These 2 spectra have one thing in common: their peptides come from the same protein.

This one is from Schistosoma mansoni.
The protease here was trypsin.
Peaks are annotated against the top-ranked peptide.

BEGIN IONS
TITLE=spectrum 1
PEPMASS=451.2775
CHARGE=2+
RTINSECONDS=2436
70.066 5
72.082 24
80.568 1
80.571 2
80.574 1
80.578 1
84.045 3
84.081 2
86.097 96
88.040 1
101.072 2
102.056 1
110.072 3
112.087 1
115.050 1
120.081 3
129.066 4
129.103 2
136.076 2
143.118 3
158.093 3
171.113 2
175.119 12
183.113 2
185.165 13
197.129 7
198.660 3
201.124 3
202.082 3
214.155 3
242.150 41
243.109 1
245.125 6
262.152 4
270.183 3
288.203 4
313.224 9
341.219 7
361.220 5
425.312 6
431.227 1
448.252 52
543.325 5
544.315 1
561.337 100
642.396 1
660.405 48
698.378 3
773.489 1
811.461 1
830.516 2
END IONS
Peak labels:
  175.119 y1
  262.152 y2
  361.220 y3
  448.252 y4
  561.337 y5
  660.405 y6
  773.489 y7
  830.516 y8
  129.066 b2
  242.150 b3
  341.219 b4
  158.093 y1-NH3
  245.125 y2-NH3
  431.227 y4-NH3
  543.325 y5-H2O
  544.315 y5-NH3
  642.396 y6-H2O
  101.072 a2
  214.155 a3
  313.224 a4
  143.118 int GL-CO
  171.113 int GL
  183.113 int IS-H2O
  201.124 int IS
  270.183 int GLV
  72.082 imm V
  86.097 imm L/I
  112.087 imm R-NH3
Rank 1: AGLVISVSR
Estimated confidence: 0.99

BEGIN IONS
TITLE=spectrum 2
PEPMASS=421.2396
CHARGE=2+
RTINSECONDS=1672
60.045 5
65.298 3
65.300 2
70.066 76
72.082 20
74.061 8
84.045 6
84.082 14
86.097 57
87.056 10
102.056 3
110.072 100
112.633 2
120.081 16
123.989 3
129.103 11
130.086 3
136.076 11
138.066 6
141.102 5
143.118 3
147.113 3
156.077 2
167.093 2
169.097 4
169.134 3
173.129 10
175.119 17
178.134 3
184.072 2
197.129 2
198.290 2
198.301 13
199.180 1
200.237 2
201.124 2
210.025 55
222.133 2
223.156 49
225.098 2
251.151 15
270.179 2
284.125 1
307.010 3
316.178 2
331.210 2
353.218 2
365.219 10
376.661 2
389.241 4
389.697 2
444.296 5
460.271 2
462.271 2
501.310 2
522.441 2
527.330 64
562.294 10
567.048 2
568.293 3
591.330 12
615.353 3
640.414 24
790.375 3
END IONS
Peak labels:
  175.119 y1
  331.210 y3
  444.296 y4
  591.330 y5
  251.151 b2
  568.293 b5
  527.330 y5-CH4SO
  640.414 y6-CH4SO
  223.156 a2
  389.241 prec-CH4SO 2+
  72.082 imm V
  86.097 imm L/I
  110.072 imm H
Rank 1: HIM(ox)LGVR
Estimated confidence: 0.99

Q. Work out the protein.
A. Histone H2A (G4VN61).

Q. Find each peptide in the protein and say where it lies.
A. AGLVISVSR (22-30), HIMLGVR (83-89).

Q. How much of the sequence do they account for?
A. 16 of 156 residues; coverage 10%.